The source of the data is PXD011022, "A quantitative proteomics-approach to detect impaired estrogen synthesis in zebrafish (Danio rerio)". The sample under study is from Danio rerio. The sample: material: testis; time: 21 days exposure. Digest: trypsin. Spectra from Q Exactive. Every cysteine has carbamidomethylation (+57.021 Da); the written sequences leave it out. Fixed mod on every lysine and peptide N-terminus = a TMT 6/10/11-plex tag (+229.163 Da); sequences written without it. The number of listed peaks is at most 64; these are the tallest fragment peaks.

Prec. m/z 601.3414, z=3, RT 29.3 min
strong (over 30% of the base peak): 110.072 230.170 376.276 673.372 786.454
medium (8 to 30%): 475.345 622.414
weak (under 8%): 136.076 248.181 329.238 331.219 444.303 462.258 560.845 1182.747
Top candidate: TINDLHEQFVK
Est. probability: 0.99
PTMs: only the fixed ones | Chemical formula: C76[13C]8H134N18[15N]2O23 | Matched intensity: 92% | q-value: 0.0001 | Source protein: Synaptonemal complex protein 3 (sycp3, Q1RLP7) | Order not shown by the fragments: N3-D4, E7-Q8
Assignments: {"110.07": "immonium H", "230.17": "whole tag", "331.22": "b1", "376.28": "y1", "444.30": "b2", "462.26": "b6^2+", "475.35": "y2", "622.41": "y3", "673.37": "b4", "786.45": "b5"}